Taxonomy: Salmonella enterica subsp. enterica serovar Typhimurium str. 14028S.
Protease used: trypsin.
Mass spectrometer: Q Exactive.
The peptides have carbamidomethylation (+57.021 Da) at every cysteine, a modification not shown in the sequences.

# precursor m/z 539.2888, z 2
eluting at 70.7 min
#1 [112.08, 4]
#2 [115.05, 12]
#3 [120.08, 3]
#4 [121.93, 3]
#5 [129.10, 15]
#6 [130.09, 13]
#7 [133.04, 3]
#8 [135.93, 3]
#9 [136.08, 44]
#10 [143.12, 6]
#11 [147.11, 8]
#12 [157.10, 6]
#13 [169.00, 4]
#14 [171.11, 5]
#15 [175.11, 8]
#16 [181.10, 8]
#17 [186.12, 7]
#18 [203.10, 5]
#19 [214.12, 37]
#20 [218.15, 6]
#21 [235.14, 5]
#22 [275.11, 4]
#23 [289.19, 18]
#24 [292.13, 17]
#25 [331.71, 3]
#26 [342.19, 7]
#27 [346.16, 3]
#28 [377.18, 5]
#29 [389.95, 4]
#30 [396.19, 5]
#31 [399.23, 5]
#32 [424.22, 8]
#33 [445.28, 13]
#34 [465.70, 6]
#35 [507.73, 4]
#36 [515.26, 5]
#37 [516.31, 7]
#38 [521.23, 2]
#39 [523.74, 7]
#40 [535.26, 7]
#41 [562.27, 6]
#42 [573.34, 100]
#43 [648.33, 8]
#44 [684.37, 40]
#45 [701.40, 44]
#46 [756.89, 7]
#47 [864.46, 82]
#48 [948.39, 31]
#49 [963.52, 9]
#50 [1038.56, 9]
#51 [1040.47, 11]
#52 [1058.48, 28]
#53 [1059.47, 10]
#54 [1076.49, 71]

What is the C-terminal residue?
Lysine, symbol K.

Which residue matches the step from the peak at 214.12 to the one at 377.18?
The interval measures 163.06 and matches tyrosine (Y), residue mass 163.06.

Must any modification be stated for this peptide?
Modified: yes (carbamylation on the N-terminus).

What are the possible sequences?
  [Carbamyl]-AVYQGAGVAAK (prob. 0.85)
  none of these (prob. 0.15)

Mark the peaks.
  115.05 b1
  129.10 y1-18
  130.09 y1-17
  136.08 immonium Y
  143.12 internal-VA-28
  147.11 y1
  157.10 internal-GV
  171.11 internal-VA
  186.12 a2
  214.12 b2
  218.15 y2
  289.19 y3
  292.13 internal-YQ
  377.18 b3
  424.22 y9-17^2
  445.28 y5
  516.31 y6
  562.27 b5
  573.34 y7
  684.37 y8-17
  701.40 y8
  864.46 y9
  963.52 y10